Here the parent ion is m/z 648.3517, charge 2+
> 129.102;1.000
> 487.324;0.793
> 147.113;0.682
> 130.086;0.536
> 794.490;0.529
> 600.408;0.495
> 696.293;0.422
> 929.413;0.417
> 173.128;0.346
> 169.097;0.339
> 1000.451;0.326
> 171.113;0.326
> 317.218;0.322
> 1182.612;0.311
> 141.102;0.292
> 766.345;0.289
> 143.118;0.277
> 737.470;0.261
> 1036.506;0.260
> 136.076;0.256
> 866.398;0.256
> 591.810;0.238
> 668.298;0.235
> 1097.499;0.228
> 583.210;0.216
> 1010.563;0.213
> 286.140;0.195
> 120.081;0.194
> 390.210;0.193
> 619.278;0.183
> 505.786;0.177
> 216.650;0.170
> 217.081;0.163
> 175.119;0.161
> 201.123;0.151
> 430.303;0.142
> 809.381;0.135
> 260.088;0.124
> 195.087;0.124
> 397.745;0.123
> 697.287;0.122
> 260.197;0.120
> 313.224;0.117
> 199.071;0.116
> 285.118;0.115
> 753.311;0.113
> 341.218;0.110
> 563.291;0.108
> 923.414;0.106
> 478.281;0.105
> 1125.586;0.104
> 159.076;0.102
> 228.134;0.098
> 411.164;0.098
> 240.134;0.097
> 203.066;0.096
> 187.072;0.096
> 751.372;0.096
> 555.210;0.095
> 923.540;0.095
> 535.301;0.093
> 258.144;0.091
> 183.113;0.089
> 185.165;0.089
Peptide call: IGDSEGHIGLGIK
Confidence: 99%
Other contenders: n/a
Mods: none | Elemental formula: C56H94N16O19 | Monoisotopic mass: 1294.6881 Da | Explained intensity: 65% | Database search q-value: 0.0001 | Neutral mass: 1294.689 Da | Residues whose order the peaks leave open: none
Peak assignments: 129.102 -> y1-H2O; 130.086 -> y1-NH3; 143.118 -> a2; 147.113 -> y1; 159.076 -> int EG-CO; 171.113 -> b2; 187.072 -> int EG; 195.087 -> int GH; 199.071 -> int SE-H2O; 203.066 -> int DS; 217.081 -> int SE; 228.134 -> int GLG; 258.144 -> a3; 260.088 -> int GDS; 260.197 -> y2; 286.140 -> b3; 317.218 -> y3; 341.218 -> int IGLG; 397.745 -> y8++; 411.164 -> int SEGH; 430.303 -> y4; 487.324 -> y5; 505.786 -> y10++; 591.810 -> y12++; 600.408 -> y6; 668.298 -> a7; 696.293 -> b7; 737.470 -> y7; 794.490 -> y8; 809.381 -> b8; 866.398 -> b9; 923.540 -> y9; 1010.563 -> y10; 1036.506 -> b11; 1125.586 -> y11; 1182.612 -> y12

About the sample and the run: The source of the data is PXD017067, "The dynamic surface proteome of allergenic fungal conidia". Sample details: organism: Alternaria alternata; material: resting conidia. enzyme=trypsin. Data were collected on Q Exactive.